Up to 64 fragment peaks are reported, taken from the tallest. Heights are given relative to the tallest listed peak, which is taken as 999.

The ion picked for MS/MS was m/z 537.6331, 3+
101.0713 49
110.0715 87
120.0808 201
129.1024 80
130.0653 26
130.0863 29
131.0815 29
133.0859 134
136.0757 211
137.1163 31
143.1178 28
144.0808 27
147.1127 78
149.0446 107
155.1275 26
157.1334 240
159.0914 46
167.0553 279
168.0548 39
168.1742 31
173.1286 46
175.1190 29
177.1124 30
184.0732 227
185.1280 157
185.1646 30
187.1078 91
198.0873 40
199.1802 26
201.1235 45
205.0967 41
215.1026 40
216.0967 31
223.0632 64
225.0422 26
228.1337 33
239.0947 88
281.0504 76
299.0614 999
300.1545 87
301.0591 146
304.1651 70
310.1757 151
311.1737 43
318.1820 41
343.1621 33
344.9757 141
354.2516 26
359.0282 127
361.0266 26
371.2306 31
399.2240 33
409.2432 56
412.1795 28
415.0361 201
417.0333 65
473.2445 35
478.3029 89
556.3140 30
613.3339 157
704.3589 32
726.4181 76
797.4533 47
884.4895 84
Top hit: ALDVQSLSALGFVYK
Match confidence: confident
Formula: C75H119N17O22 | Precursor error: +3.7 ppm | Intensity explained: 34% | Backbone bonds with an ion: 11 of 14 | Species: Homo sapiens | Order not shown by the fragments: A1-L2, Q5-L7
Marked peaks: immonium Q at 101.07 | immonium F at 120.08 | y1-18 at 129.10 | y1-17 at 130.09 | immonium Y at 136.08 | y1 at 147.11 | a2 at 157.13 | b2 at 185.13 | b3 at 300.15 | int(GFV) at 304.17 | y2 at 310.18 | int(LGF) at 318.18 | int(DVQ) at 343.16 | a4 at 371.23 | b4 at 399.22 | y3 at 409.24 | y4 at 556.31 | y5 at 613.33 | y6 at 726.42 | y7 at 797.45 | y8 at 884.49

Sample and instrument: The sample is from Homo sapiens. Experimental condition: material: breast tumour tissue (FFPE) spiked with super-SILAC mix. Note that fragmentation was by HCD.